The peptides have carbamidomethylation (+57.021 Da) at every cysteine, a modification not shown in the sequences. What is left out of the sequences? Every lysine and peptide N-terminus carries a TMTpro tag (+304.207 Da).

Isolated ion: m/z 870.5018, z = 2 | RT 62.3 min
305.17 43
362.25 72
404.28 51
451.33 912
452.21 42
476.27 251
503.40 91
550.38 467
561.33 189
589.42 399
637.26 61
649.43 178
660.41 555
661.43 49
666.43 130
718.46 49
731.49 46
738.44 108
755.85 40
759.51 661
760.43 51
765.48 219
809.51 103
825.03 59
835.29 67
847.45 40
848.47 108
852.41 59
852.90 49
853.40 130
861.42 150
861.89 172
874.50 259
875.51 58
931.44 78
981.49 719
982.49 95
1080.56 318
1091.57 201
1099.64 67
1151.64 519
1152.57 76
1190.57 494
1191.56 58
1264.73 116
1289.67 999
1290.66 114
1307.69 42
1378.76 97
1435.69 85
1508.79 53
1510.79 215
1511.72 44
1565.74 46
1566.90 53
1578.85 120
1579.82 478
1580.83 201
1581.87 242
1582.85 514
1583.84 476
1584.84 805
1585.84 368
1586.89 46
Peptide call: GNIAVDGCVVK (prob. 65%) or GNLAVDGCVVK (prob. 30%)
Marked peaks, taking the likeliest candidate:
mz,ion
451.33,y1
550.38,y2
649.43,y3
809.51,y4
981.49,y6
1080.56,y7
1151.64,y8
1264.73,y9
1378.76,y10
362.25,b1
476.27,b2
589.42,b3
660.41,b4
759.51,b5
874.50,b6
931.44,b7
1091.57,b8
1190.57,b9
1289.67,b10
848.47,y5-H2O
561.33,a3
731.49,a5
861.42,parent-H2O++
452.21,y1 isotope
661.43,b4 isotope
760.43,b5 isotope
875.51,b6 isotope
982.49,y6 isotope
1152.57,y8 isotope
1191.56,b9 isotope
1290.66,b10 isotope

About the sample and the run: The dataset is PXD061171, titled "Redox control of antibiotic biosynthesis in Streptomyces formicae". Material from Streptomyces formicae was analysed. The study examines how the formicamycin biosynthetic gene cluster in Streptomyces formicae is regulated by its pathway-specific regulators, including the redox-sensitive MarR-family repressor ForJ. Whole-cell proteomics compared wild type with a forJ deletion mutant grown on solid medium, using TMT16plex multiplexing with high-pH reversed-phase fractionation. Sample details: material: whole-cell biomass; medium: SFM agar; time: 5 days growth. Digestion: trypsin. Acquisition details: instrument Orbitrap Eclipse, fragmentation CID. Fragment m/z values are accurate only to about 0.5.